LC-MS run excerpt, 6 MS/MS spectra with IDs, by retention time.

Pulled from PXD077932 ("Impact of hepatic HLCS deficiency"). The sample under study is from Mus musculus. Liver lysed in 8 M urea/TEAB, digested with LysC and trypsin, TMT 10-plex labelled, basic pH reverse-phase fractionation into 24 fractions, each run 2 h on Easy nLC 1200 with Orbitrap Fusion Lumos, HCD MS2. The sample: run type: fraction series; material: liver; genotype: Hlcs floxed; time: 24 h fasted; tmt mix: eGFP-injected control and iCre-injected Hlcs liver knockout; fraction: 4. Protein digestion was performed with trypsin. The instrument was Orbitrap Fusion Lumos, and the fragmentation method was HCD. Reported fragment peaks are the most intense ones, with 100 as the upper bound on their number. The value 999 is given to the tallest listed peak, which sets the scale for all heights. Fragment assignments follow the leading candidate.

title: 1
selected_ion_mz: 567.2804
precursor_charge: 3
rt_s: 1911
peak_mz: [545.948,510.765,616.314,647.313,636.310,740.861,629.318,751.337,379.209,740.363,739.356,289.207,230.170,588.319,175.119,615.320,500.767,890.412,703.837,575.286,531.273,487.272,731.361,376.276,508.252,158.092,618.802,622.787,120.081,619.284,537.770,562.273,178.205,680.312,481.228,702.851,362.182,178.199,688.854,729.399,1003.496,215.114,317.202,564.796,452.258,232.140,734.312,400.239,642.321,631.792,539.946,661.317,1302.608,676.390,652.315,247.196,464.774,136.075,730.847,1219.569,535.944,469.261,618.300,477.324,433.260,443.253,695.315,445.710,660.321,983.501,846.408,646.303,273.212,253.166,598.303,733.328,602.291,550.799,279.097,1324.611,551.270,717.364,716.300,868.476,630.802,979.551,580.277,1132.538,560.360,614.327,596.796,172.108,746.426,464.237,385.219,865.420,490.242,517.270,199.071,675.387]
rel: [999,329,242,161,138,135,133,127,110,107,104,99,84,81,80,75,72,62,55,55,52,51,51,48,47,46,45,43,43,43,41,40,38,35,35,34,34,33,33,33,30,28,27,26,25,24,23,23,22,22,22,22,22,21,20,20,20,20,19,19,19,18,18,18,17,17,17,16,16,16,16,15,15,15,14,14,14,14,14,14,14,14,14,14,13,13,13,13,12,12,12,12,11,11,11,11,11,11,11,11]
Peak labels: 175.119: y1 +R | 232.140: y2 +G | 379.209: y3 +F | 508.252: y4 +E | 636.310: y5 +Q | 751.337: y6 +D | 510.765: y8²⁺ +LR | 575.286: y9²⁺ +E | 618.802: y10²⁺ +S | 317.202: b1 +(+229.16)-S | 464.237: b2 +M(+15.99) | 551.270: b3 +S | 680.312: b4 +E | 596.796: b8²⁺ | 661.317: b9²⁺ +E | 158.092: y1-NH3 | 215.114: y2-NH3 | 362.182: y3-NH3 | 490.242: y4-H2O | 618.300: y5-H2O | 619.284: y5-NH3 | 733.328: y6-H2O | 734.312: y6-NH3 | 890.412: y7-NH3 | 445.710: y7-NH3²⁺ | 1003.496: y8-NH3 | 1132.538: y9-NH3 | 1219.569: y10-NH3 | 400.239: b2-CH4SO | 487.272: b3-CH4SO | 616.314: b4-CH4SO | 729.399: b5-CH4SO | 652.315: b9-H2O²⁺ | 289.207: a1 | 545.948: prec-CH4SO³⁺ | 385.219: int LRD | 120.081: immonium F | 230.170: intact tag
Hits: {"(+229.16)-SM(+15.99)SELRDQEFGR": "99%"}
Monoisotopic mass: 1698.8198 Da
Precursor error: -0.3 ppm
Intensity explained: 60%
Bond coverage: 10 of 11
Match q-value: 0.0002
Taxon: Mus musculus
Neutral mass: 1698.819 Da

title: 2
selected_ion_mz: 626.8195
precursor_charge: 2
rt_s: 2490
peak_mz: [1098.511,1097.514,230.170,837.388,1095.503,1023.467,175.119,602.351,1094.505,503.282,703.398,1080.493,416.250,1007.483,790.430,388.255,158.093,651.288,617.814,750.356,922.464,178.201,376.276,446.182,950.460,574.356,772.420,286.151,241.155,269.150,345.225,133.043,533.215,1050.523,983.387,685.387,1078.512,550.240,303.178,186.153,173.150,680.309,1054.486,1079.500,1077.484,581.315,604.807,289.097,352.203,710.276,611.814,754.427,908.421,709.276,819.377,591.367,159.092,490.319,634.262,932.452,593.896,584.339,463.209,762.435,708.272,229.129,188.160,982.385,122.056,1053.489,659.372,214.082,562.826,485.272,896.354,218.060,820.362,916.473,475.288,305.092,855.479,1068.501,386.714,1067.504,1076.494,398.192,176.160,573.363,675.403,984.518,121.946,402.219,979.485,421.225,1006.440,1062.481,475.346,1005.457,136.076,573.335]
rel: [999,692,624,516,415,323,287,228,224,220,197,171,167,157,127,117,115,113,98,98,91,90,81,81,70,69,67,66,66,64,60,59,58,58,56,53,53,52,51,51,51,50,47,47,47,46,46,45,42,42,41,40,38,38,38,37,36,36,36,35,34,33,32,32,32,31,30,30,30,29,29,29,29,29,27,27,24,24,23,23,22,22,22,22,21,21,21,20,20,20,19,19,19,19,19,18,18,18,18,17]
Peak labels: 175.119: y1 +R | 303.178: y3 +GA | 463.209: y4 +C(+57.02) | 550.240: y5 +S | 651.288: y6 +T | 750.356: y7 +V | 837.388: y8 +S | 416.250: b1 +(+229.16)-W | 503.282: b2 +S | 602.351: b3 +V | 703.398: b4 +T | 790.430: b5 +S | 950.460: b6 +C(+57.02) | 1007.483: b7 +G | 1078.512: b8 +A | 158.093: y1-NH3 | 229.129: y2-NH3 | 286.151: y3-NH3 | 446.182: y4-NH3 | 533.215: y5-NH3 | 634.262: y6-NH3 | 819.377: y8-H2O | 820.362: y8-NH3 | 485.272: b2-H2O | 584.339: b3-H2O | 685.387: b4-H2O | 772.420: b5-H2O | 932.452: b6-H2O | 388.255: a1 | 475.288: a2 | 574.356: a3 | 675.403: a4 | 762.435: a5 | 922.464: a6 | 979.485: a7 | 1050.523: a8 | 617.814: prec-H2O²⁺ | 289.097: int C(+57.02)GA | 305.092: int SC(+57.02)G | 133.043: immonium C(cam) | 159.092: immonium W | 230.170: intact tag
Hits: {"(+229.16)-WSVTSC(+57.02)GAR": "99%"}
Monoisotopic mass: 1251.6233 Da
Precursor error: +0.9 ppm
Intensity explained: 48%
Bond coverage: 8 of 8
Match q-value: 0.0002
Taxon: Mus musculus
Neutral mass: 1251.624 Da

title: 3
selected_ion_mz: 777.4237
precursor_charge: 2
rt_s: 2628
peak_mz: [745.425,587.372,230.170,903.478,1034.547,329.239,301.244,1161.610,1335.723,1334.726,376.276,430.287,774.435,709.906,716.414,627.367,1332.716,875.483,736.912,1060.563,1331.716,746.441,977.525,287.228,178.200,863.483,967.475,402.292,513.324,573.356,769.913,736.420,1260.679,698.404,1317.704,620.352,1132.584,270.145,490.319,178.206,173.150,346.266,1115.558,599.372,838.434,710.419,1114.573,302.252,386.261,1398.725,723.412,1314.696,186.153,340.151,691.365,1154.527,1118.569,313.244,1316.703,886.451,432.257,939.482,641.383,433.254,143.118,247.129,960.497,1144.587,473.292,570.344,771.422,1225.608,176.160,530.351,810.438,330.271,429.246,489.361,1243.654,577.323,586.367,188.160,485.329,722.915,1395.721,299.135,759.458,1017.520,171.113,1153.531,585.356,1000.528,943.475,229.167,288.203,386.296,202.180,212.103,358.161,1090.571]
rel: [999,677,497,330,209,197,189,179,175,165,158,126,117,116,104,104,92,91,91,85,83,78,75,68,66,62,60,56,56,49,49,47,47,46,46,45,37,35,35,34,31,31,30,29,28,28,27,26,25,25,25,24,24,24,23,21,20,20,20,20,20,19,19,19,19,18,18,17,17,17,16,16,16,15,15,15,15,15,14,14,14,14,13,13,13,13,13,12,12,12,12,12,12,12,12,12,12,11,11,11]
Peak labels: 376.276: y1 +K(+229.16) | 490.319: y2 +N | 587.372: y3 +P | 716.414: y4 +E | 863.483: y5 +F | 977.525: y6 +N | 1225.608: y8 +TM(+15.99) | 329.239: b1 +(+229.16)-V | 430.287: b2 +T | 577.323: b3 +M(+15.99) | 691.365: b4 +N | 838.434: b5 +F | 967.475: b6 +E | 473.292: y2-NH3 | 570.344: y3-NH3 | 698.404: y4-H2O | 960.497: y6-NH3 | 1060.563: y7-CH4SO | 1161.610: y8-CH4SO | 513.324: b3-CH4SO | 627.367: b4-CH4SO | 774.435: b5-CH4SO | 903.478: b6-CH4SO | 1000.528: b7-CH4SO | 1114.573: b8-CH4SO | 301.244: a1 | 402.292: a2 | 810.438: a5 | 939.482: a6 | 745.425: prec-CH4SO²⁺ | 230.170: intact tag
Hits: {"(+229.16)-VTM(+15.99)NFEPNK(+229.16)": "99%"}
Monoisotopic mass: 1552.8325 Da
Precursor error: +0.2 ppm
Intensity explained: 64%
Bond coverage: 8 of 8
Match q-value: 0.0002
Taxon: Mus musculus
Neutral mass: 1552.833 Da

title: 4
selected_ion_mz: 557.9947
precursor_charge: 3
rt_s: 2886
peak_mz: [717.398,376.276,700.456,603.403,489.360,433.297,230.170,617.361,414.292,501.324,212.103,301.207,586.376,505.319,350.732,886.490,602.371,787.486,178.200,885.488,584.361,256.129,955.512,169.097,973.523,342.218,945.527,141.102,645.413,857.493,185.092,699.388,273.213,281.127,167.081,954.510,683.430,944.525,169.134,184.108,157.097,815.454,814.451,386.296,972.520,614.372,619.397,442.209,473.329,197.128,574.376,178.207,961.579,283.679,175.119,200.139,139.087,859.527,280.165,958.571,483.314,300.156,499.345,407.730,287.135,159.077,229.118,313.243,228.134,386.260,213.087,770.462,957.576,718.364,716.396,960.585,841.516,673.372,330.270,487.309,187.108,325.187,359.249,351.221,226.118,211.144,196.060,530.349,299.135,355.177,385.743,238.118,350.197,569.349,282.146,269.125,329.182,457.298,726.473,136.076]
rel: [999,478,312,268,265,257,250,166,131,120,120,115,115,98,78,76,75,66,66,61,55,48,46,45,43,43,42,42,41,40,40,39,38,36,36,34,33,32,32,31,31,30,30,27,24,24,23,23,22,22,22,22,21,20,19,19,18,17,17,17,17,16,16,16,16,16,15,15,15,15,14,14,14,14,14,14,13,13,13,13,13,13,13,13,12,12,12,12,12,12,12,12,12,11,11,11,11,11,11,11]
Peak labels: 376.276: y1 +K(+229.16) | 489.360: y2 +L | 603.403: y3 +N | 700.456: y4 +P | 350.732: y4²⁺ | 787.486: y5 +S | 301.207: b1 +(+229.16)-A | 414.292: b2 +L | 501.324: b3 +S | 602.371: b4 +T | 717.398: b5 +D | 814.451: b6 +P | 885.488: b7 +A | 972.520: b8 +S | 359.249: y1-NH3 | 586.376: y3-NH3 | 683.430: y4-NH3 | 342.218: y4-NH3²⁺ | 770.462: y5-NH3 | 483.314: b3-H2O | 584.361: b4-H2O | 699.388: b5-H2O | 954.510: b8-H2O | 273.213: a1 | 386.296: a2 | 473.329: a3 | 574.376: a4 | 857.493: a7 | 944.525: a8 | 141.102: int PA-CO | 157.097: int SP-CO | 159.077: int AS | 167.081: int SP-H2O | 169.097: int PA | 184.108: int PN-CO | 185.092: int SP | 200.139: int NL-CO | 212.103: int PN | 213.087: int DP | 228.134: int NL | 238.118: int PAS-H2O | 256.129: int PAS | 299.135: int SPN | 325.187: int PNL | 230.170: intact tag | 815.454: b6 iso1
Hits: {"(+229.16)-ALSTDPASPNLK(+229.16)": "99%"}
Monoisotopic mass: 1670.9609 Da
Precursor error: +0.8 ppm
Intensity explained: 74%
Bond coverage: 11 of 11
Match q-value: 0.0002
Taxon: Mus musculus
Neutral mass: 1670.962 Da

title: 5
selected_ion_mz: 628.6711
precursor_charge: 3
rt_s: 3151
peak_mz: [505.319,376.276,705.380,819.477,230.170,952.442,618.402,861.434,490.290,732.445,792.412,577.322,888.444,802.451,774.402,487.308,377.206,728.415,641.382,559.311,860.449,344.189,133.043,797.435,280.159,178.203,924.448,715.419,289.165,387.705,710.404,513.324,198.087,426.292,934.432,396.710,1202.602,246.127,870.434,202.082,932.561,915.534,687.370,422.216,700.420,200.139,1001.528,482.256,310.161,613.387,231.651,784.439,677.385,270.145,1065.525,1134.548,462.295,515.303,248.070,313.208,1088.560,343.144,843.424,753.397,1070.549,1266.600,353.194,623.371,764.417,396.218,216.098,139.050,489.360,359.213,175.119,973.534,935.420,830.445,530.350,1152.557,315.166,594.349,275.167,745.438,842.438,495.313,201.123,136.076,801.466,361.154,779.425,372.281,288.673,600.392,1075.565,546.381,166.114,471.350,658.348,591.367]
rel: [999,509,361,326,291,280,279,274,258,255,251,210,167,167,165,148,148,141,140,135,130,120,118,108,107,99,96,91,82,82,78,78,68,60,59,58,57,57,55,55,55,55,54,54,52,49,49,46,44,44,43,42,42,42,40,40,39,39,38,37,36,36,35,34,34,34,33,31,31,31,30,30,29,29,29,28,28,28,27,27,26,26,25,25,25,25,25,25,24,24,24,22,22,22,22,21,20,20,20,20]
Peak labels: 376.276: y1 +K(+229.16) | 505.319: y2 +E | 618.402: y3 +I | 732.445: y4 +N | 819.477: y5 +S | 932.561: y6 +L | 377.206: b1 +(+229.16)-M(+15.99) | 490.290: b2 +I | 577.322: b3 +S | 705.380: b4 +Q | 792.412: b5 +S | 952.442: b6 +C(+57.02) | 1065.525: b7 +L | 1152.557: b8 +S | 1266.600: b9 +N | 487.308: y2-H2O | 600.392: y3-H2O | 715.419: y4-NH3 | 801.466: y5-H2O | 802.451: y5-NH3 | 915.534: y6-NH3 | 1075.565: y7-NH3 | 426.292: b2-CH4SO | 513.324: b3-CH4SO | 559.311: b3-H2O | 641.382: b4-CH4SO | 687.370: b4-H2O | 728.415: b5-CH4SO | 774.402: b5-H2O | 888.444: b6-CH4SO | 934.432: b6-H2O | 935.420: b6-NH3 | 1001.528: b7-CH4SO | 1088.560: b8-CH4SO | 1134.548: b8-H2O | 1202.602: b9-CH4SO | 462.295: a2 | 677.385: a4 | 764.417: a5 | 924.448: a6 | 198.087: int SQ-H2O | 201.123: int IS | 202.082: int SN | 216.098: int SQ | 248.070: int SC(+57.02) | 315.166: int LSN | 343.144: int SC(+57.02)L-H2O | 361.154: int SC(+57.02)L | 133.043: immonium C(cam) | 230.170: intact tag
Hits: {"(+229.16)-M(+15.99)ISQSC(+57.02)LSNIEK(+229.16)": "99%"}
Monoisotopic mass: 1882.9898 Da
Precursor error: +0.9 ppm
Intensity explained: 73%
Bond coverage: 11 of 11
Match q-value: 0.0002
Taxon: Mus musculus
Neutral mass: 1882.991 Da

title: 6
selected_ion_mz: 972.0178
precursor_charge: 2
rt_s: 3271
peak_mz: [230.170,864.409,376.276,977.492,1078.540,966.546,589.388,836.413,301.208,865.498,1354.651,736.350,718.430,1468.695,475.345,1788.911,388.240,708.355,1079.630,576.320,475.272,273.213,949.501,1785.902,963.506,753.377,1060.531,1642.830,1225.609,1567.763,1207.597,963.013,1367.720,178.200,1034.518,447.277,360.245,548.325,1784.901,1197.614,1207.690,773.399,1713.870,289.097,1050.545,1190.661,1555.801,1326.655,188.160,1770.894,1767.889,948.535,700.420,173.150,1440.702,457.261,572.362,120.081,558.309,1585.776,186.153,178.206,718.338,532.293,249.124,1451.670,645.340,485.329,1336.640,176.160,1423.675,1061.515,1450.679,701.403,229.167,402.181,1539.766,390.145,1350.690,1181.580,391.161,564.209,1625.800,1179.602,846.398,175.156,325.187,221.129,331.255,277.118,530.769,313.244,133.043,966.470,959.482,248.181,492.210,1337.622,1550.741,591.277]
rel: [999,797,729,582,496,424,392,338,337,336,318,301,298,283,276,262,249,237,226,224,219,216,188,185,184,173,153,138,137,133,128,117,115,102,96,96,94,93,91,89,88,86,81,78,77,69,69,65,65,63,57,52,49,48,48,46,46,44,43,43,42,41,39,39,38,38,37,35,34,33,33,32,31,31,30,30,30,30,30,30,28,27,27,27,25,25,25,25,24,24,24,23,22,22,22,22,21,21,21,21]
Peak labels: 376.276: y1 +K(+229.16) | 475.345: y2 +V | 589.388: y3 +N | 718.430: y4 +E | 865.498: y5 +F | 966.546: y6 +T | 1079.630: y7 +L | 1207.690: y8 +Q | 1367.720: y9 +C(+57.02) | 1555.801: y11 +ST | 1642.830: y12 +S | 301.208: b1 +(+229.16)-A | 388.240: b2 +S | 475.272: b3 +S | 576.320: b4 +T | 736.350: b5 +C(+57.02) | 864.409: b6 +Q | 977.492: b7 +L | 1078.540: b8 +T | 1225.609: b9 +F | 1354.651: b10 +E | 1468.695: b11 +N | 1567.763: b12 +V | 572.362: y3-NH3 | 700.420: y4-H2O | 701.403: y4-NH3 | 948.535: y6-H2O | 1190.661: y8-NH3 | 1350.690: y9-NH3 | 1625.800: y12-NH3 | 457.261: b3-H2O | 558.309: b4-H2O | 718.338: b5-H2O | 846.398: b6-H2O | 959.482: b7-H2O | 1060.531: b8-H2O | 1061.515: b8-NH3 | 1207.597: b9-H2O | 1336.640: b10-H2O | 1337.622: b10-NH3 | 1450.679: b11-H2O | 1451.670: b11-NH3 | 1550.741: b12-NH3 | 273.213: a1 | 360.245: a2 | 447.277: a3 | 548.325: a4 | 708.355: a5 | 836.413: a6 | 949.501: a7 | 1050.545: a8 | 1197.614: a9 | 1326.655: a10 | 1440.702: a11 | 1539.766: a12 | 963.013: prec-H2O²⁺ | 963.506: prec-NH3²⁺ | 221.129: int TF-CO | 249.124: int TF | 277.118: int FE | 289.097: int C(+57.02)Q | 390.145: int TC(+57.02)Q | 391.161: int FEN | 402.181: int C(+57.02)QL | 492.210: int TFEN | 120.081: immonium F | 133.043: immonium C(cam) | 230.170: intact tag
Hits: {"(+229.16)-ASSTC(+57.02)QLTFENVK(+229.16)": "99%"}
Monoisotopic mass: 1942.0236 Da
Precursor error: -1.3 ppm
Intensity explained: 86%
Bond coverage: 12 of 12
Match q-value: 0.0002
Taxon: Mus musculus
Neutral mass: 1942.021 Da